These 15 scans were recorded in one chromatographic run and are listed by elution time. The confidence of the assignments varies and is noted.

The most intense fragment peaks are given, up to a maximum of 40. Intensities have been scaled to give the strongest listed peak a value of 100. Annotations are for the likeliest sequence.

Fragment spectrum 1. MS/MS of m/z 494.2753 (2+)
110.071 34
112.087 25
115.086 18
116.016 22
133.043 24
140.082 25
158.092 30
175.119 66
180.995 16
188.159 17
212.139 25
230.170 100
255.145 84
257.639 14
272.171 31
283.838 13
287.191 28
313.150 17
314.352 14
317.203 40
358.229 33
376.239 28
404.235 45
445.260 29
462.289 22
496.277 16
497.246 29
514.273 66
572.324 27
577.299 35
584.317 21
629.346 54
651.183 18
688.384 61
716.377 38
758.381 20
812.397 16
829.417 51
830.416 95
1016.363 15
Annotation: 175.119 is y1 +R; 272.171 is y2 +P; 584.317 is y6; 317.203 is b1 +(tmt)-S; 404.235 is b2 +S; 572.324 is b4 +PA; 629.346 is b5 +G; 716.377 is b6 +S; 158.092 is y1-NH3; 255.145 is y2-NH3; 376.239 is a2; 688.384 is a6; 313.150 is SPAG internal; 112.087 is immonium R-NH3; 230.170 is intact tag
Ranked matches: {"(tmt)-SSPAGSPR": "90%"}
PTMs: a TMT 6/10/11-plex tag on the N-terminus; Elemental formula: C38[13C]4H71N12[15N]O14; Matched intensity: 49%; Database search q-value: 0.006

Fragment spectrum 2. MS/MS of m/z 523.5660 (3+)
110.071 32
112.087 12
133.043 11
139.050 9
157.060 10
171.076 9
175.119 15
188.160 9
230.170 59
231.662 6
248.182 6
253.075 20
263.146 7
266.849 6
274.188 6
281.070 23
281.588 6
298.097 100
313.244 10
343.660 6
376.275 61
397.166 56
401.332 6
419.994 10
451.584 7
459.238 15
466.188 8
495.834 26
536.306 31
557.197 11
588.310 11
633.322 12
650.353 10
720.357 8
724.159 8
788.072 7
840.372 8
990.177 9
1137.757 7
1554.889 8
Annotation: nothing assigned
Ranked matches: unassigned

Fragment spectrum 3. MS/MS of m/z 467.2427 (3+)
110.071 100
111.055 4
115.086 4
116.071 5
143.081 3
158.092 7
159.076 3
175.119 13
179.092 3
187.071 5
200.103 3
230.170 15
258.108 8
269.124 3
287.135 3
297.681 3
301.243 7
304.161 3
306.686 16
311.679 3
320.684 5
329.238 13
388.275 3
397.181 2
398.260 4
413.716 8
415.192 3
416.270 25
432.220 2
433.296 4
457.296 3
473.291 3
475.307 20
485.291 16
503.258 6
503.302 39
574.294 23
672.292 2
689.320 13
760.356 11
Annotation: nothing assigned
Ranked matches: none found

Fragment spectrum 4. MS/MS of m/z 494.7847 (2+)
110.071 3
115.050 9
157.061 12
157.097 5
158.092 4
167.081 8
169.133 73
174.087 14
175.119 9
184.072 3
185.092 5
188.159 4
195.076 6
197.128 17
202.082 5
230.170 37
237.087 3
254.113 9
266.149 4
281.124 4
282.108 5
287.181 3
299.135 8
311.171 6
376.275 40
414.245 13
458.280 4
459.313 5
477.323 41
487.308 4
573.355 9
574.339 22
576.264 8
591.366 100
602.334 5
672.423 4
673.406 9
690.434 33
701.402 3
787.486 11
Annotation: 376.275 is y1 +K(tmt); 591.366 is y4 +SGA; 690.434 is y5 +V; 185.092 is b2 +(ac)-AA; 299.135 is b3 +N; 487.308 is y3-NH3; 573.355 is y4-H2O; 574.339 is y4-NH3; 287.181 is y4-H2O++; 672.423 is y5-H2O; 673.406 is y5-NH3; 167.081 is b2-H2O; 281.124 is b3-H2O; 282.108 is b3-NH3; 157.097 is a2; 230.170 is intact tag
Ranked matches: {"(ac)-AANVSGAK(tmt)": "70%", "another sequence or form": "30%"}

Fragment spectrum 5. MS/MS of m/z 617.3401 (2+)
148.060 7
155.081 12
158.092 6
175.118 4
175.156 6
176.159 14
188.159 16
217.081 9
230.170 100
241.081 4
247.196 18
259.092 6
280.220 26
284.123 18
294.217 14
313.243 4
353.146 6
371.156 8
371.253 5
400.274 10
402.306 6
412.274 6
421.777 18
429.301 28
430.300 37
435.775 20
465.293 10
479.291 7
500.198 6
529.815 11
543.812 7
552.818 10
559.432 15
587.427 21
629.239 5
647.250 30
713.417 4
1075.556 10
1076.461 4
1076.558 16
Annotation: 148.060 is y1 +E; 647.250 is y6; 587.427 is b1 +(tmt)-K(tmt); 435.775 is b4++ +PGE; 479.291 is b5++ +S; 543.812 is b6++ +E; 259.092 is y2-H2O; 629.239 is y6-H2O; 559.432 is a1; 284.123 is PGE internal; 371.156 is PGES internal; 500.198 is PGESE internal; 230.170 is intact tag
Ranked matches: {"(tmt)-K(tmt)PGESEE": "50%", "another sequence or form": "50%"}

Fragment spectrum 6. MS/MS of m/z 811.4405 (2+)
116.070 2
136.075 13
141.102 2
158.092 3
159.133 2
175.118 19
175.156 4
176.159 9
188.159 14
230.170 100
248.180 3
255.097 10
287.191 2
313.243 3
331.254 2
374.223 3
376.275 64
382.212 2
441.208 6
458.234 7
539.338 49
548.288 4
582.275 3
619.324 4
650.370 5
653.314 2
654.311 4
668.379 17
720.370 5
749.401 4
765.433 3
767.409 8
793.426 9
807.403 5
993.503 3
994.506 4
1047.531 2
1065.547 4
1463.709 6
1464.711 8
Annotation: nothing assigned
Ranked matches: not identified
Some peaks fit a peptide that may have been co-isolated: (tmt)-GSSSATSVSAVPADR (2+), giving 175.118 is y1; 374.223 is b2; 458.234 is y4; 548.288 is b4; 619.324 is b5; 720.370 is b6; 807.403 is b7; 993.503 is b9

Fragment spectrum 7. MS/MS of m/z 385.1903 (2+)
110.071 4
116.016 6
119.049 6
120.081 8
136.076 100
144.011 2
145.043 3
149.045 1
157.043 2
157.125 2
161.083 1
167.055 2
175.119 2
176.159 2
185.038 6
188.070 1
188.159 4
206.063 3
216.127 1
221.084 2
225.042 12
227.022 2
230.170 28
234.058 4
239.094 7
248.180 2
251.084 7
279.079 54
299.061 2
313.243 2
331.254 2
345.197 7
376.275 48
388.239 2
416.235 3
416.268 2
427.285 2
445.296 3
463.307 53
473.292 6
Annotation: nothing assigned
Ranked matches: unidentified

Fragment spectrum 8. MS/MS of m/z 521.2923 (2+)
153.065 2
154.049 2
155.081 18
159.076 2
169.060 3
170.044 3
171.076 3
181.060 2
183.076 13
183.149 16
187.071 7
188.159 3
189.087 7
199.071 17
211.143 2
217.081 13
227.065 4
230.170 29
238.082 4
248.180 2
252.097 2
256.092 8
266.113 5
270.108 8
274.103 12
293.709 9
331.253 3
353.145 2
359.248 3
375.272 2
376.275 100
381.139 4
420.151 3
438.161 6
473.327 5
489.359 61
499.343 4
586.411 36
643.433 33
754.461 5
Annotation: nothing assigned
Ranked matches: not identified

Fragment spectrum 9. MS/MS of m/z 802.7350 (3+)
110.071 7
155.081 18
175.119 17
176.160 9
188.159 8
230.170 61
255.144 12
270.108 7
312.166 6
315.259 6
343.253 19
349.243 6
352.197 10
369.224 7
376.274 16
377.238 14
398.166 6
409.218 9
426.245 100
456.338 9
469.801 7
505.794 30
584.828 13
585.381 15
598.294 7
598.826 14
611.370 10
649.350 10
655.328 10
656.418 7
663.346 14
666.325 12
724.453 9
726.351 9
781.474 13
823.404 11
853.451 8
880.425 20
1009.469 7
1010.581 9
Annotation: nothing assigned
Ranked matches: unidentified

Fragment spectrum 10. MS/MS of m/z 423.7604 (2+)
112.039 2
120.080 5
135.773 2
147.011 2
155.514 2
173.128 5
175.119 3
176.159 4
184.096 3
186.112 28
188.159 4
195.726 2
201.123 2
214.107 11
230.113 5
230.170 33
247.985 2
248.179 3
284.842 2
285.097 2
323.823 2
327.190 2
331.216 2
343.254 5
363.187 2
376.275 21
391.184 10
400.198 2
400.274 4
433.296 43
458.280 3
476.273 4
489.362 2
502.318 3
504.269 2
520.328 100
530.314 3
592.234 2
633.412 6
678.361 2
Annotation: nothing assigned
Ranked matches: unknown

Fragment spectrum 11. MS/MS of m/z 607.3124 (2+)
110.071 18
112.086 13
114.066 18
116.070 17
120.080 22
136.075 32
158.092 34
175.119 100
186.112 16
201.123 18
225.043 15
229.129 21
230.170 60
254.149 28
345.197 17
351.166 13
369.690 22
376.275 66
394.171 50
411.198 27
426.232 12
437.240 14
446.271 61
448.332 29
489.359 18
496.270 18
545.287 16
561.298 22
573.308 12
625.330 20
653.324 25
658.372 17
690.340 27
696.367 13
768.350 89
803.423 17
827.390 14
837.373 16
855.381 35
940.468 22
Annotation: 175.119 is y1 +R; 446.271 is y4 +TVA; 561.298 is y5 +D; 690.340 is y6 +E; 158.092 is y1-NH3; 229.129 is y2-NH3; 201.123 is TV internal; 112.086 is immonium R-NH3; 136.075 is immonium Y; 230.170 is intact tag
Ranked matches: {"(tmt)-MYEDTVAR": "70%", "another sequence or form": "30%"}

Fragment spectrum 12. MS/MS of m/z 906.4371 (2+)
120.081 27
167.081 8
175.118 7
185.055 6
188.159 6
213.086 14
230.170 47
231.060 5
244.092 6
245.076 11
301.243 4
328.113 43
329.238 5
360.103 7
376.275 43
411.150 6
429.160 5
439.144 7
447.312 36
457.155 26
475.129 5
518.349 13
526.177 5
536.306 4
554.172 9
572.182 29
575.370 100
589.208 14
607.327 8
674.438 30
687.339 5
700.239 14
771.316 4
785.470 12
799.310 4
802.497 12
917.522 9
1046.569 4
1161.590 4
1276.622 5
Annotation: nothing assigned
Ranked matches: no peptide assigned

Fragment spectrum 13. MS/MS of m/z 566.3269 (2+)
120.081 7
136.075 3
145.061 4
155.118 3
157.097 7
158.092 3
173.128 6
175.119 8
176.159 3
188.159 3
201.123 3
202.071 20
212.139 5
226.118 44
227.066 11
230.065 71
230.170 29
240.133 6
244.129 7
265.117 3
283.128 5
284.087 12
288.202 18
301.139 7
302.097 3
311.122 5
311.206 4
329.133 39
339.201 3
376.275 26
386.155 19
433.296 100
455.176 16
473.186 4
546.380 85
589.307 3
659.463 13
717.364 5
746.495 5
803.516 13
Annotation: nothing assigned
Ranked matches: no peptide assigned

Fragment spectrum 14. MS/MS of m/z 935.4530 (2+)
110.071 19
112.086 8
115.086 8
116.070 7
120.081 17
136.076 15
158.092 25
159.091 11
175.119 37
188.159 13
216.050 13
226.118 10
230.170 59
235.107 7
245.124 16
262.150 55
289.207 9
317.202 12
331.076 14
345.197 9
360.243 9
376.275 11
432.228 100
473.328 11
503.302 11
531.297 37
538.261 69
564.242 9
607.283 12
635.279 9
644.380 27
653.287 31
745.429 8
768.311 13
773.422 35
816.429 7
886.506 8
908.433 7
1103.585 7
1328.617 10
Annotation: nothing assigned
Ranked matches: no confident match

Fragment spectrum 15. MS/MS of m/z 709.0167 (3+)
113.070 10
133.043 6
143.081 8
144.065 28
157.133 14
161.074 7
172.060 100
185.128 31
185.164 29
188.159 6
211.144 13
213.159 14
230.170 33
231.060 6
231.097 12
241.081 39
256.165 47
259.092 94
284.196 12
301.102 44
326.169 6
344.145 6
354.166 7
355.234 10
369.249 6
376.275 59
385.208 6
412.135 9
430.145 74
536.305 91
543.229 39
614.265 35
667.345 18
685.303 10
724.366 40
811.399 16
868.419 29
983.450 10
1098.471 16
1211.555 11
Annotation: nothing assigned
Ranked matches: no confident match

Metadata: Species: Homo sapiens. Recorded for this sample: strain: KKU-213; material: biliary tract cancer cells; extract: whole proteome. Proteolytic enzyme: trypsin. The instrument was Q Exactive.